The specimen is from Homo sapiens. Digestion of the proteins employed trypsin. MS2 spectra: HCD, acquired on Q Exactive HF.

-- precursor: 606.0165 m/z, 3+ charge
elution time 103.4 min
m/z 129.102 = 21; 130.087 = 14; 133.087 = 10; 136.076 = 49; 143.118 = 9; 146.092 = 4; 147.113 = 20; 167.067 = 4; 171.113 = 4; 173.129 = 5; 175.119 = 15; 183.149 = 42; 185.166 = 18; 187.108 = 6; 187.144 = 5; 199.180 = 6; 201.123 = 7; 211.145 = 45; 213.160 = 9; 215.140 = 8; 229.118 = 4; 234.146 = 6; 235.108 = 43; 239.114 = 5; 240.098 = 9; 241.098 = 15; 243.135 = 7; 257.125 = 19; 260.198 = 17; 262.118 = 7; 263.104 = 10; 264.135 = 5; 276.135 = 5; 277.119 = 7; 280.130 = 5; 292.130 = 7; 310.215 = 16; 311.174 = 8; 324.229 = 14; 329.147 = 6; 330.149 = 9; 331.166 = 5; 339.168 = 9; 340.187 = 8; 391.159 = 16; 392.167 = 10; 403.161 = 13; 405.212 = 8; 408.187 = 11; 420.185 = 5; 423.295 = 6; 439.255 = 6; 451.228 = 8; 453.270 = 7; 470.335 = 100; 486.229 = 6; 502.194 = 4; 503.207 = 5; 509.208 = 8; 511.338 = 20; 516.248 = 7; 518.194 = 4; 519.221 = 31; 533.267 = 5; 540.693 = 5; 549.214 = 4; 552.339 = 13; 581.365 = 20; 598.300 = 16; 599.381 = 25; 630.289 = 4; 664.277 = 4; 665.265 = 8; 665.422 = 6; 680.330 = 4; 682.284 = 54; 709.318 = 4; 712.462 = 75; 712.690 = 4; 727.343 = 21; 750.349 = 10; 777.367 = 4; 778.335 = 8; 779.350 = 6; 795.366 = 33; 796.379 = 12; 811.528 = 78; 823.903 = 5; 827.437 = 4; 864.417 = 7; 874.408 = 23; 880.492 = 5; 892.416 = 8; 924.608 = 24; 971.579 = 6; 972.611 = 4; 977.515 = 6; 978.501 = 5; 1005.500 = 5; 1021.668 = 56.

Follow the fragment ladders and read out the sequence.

The precursor sits at m/z 606.0165 with charge 3+, so the neutral mass is 1815.028 Da.

Reading the y ions from the C-terminus, with water plus a proton (19.018) as the start:
y1 147.113: +128.095 = K
y2 260.198: +113.085 = L/I
y4 470.335: +210.137 = a gap, perhaps L/I + P
y5 599.381: +129.046 = E
y6 712.462: +113.081 = L/I
y7 811.528: +99.066 = V
y8 924.608: +113.080 = L/I
y9 1021.668: +97.060 = P
What is left from the last y ion to MH+: 794.37 = a stretch that the mass alone does not identify

From a start of one proton (1.007), the b ions read from the N-terminal end:
b2 263.104: +262.097 = a gap, perhaps D + F, or M + M
b3 391.159: +128.055 = Q
b4 519.221: +128.062 = Q
b5 682.284: +163.063 = Y
b6 795.366: +113.082 = L/I
b7 892.416: +97.050 = P
b8 1005.500: +113.084 = L/I

Together the steps give [262.097]QQYLPLVLE[210.137]LK, with each open stretch written as its mass. Mass does not tell L from I, so L stands for either.

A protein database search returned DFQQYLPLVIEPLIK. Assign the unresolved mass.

262.097 = DF (calculated 262.095)
210.137 = PL (calculated 210.137)
The peptide's calculated mass is 1815.018 Da.

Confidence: high
Identified fragments: 147.113 = y1, 260.198 = y2, 187.144 = y3++, 470.335 = y4, 599.381 = y5, 712.462 = y6, 811.528 = y7, 924.608 = y8, 1021.668 = y9, 511.338 = y9++, 263.104 = b2, 391.159 = b3, 519.221 = b4, 682.284 = b5, 795.366 = b6, 892.416 = b7, 1005.500 = b8, 129.102 = y1-H2O, 130.087 = y1-NH3, 581.365 = y5-H2O, 502.194 = b4-NH3, 664.277 = b5-H2O, 665.265 = b5-NH3, 777.367 = b6-H2O, 778.335 = b6-NH3, 874.408 = b7-H2O, 235.108 = a2, 977.515 = a8, 183.149 = int(LP-CO), 185.166 = int(LV-CO), 211.145 = int(LP), 213.160 = int(LV), 215.140 = int(IE-CO), 243.135 = int(IE), 257.125 = int(QQ), 264.135 = int(QY-CO), 276.135 = int(FQ), 292.130 = int(QY), 310.215 = int(PLV), 324.229 = int(LPL), 340.187 = int(IEP), 405.212 = int(QYL), 420.185 = int(QQY), 423.295 = int(LPLV), 439.255 = int(VIEP), 453.270 = int(IEPL), 552.339 = int(PLVIE), 136.076 = imm(Y)